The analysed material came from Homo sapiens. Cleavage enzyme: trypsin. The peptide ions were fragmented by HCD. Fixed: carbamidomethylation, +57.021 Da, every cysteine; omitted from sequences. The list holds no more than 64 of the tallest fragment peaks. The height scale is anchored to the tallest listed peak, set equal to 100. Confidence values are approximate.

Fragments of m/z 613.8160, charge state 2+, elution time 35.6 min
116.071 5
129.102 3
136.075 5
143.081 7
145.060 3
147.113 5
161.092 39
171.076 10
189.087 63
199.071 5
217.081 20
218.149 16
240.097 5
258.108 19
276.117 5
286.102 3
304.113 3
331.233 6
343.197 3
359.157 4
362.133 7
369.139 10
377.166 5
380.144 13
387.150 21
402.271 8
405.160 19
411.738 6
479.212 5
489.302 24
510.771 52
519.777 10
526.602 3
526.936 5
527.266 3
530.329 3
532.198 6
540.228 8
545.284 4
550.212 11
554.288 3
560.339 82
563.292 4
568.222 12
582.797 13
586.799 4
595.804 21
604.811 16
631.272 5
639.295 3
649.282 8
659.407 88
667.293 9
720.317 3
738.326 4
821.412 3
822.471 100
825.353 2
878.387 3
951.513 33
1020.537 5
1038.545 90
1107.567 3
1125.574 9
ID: TSSQ[Deamidated]YVASAIAK (prob. 0.99)
Modifications: deamidation on Q4; Chemical formula: C53H87N13O20; Calculated monoisotopic mass: 1225.6190 Da; Precursor mass error: -1.3 ppm; From protein: Protein cordon-bleu (COBL, O75128); Position in protein: 863-874; Species: Homo sapiens; Measured neutral mass: 1225.617 Da
Fragment assignments:
* 822.471 = y8
* 1038.545 = y10
* 659.407 = y7
* 560.339 = y6
* 189.087 = b2
* 510.771 = y10-H2O^2
* 161.092 = a2
* 951.513 = y9
* 489.302 = y5
* 387.150 = b4-H2O
* 217.081 = int. SQ[Deamidated]
* 405.160 = b4
* 258.108 = b3-H2O
* 604.811 = prec-H2O^2
* 218.149 = y2
* 380.144 = int. SQ[Deamidated]Y
* 568.222 = b5
* 550.212 = b5-H2O
* 171.076 = b2-H2O
* 519.777 = y10^2
* 1125.574 = y11
* 667.293 = b6
* 402.271 = y4
* 540.228 = a5
* 649.282 = b6-H2O
* 362.133 = int. SQ[Deamidated]Y-H2O
* 411.738 = y8^2
* 331.233 = y3
* 147.113 = y1
* 199.071 = int. SQ[Deamidated]-H2O
* 276.117 = b3
* 136.075 = imm(Y)
* 377.166 = a4
* 479.212 = int. SQ[Deamidated]YV
* 1020.537 = y10-H2O
* 738.326 = b7
* 563.292 = y11^2
* 286.102 = int. SSQ[Deamidated]-H2O
* 304.113 = int. SSQ[Deamidated]
* 639.295 = a6
* 1107.567 = y11-H2O
* 554.288 = y11-H2O^2
* 878.387 = b9-H2O
* 129.102 = y1-H2O
* 343.197 = int. ASAI
* 720.317 = b7-H2O